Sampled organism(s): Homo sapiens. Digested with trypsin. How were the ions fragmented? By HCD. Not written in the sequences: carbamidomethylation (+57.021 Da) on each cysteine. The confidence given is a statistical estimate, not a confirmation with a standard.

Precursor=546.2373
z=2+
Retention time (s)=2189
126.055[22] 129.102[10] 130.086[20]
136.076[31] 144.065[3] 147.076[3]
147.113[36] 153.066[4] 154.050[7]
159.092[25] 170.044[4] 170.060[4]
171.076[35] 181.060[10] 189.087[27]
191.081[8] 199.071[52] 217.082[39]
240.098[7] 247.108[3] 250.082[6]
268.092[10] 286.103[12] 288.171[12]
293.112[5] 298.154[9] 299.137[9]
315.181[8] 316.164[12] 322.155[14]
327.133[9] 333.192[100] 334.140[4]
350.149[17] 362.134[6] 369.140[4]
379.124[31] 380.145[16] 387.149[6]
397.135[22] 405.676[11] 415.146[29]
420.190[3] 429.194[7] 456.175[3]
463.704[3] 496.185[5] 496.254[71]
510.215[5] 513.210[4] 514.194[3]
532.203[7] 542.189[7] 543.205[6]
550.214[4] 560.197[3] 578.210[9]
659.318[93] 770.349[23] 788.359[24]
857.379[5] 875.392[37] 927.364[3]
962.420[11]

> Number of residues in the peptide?
Residue count: 8.

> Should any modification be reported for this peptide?
No.

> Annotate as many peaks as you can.
| m/z | ion |
|---|---|
| 333.192 | y2 |
| 659.318 | y4 |
| 496.254 | y3 |
| 199.071 | b2-H2O |
| 217.082 | b2 |
| 875.392 | y6 |
| 147.113 | y1 |
| 136.076 | imm Y |
| 415.146 | b4-H2O |
| 189.087 | a2 |
| 159.092 | imm W |
| 788.359 | y5 |
| 770.349 | y5-H2O |
| 130.086 | y1-NH3 |
| 350.149 | int(YW) |
| 380.145 | int(SEY) |
| 322.155 | int(YW-CO) |
| 316.164 | y2-NH3 |
| 286.103 | b3-H2O |
| 962.420 | y7 |
| 129.102 | y1-H2O |
| 327.133 | int(YY) |
| 578.210 | b5-H2O |
| 299.137 | int(YY-CO) |
| 315.181 | y2-H2O |
| 429.194 | y6-H2O^2 |
| 362.134 | int(SEY-H2O) |
| 543.205 | int(SEYY) |
| 293.112 | int(EY) |
| 857.379 | y6-H2O |
| 513.210 | int(YYW) |
| 456.175 | int(EYY) |

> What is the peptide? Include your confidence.
  ESSEYYWK	99%

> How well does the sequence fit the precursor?
Calculated m/z: 546.2376; error: -0.6 ppm.

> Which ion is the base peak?
The peak at m/z 333.192 is assigned to y2, which represents the last 2 residues (WK), charge 1+.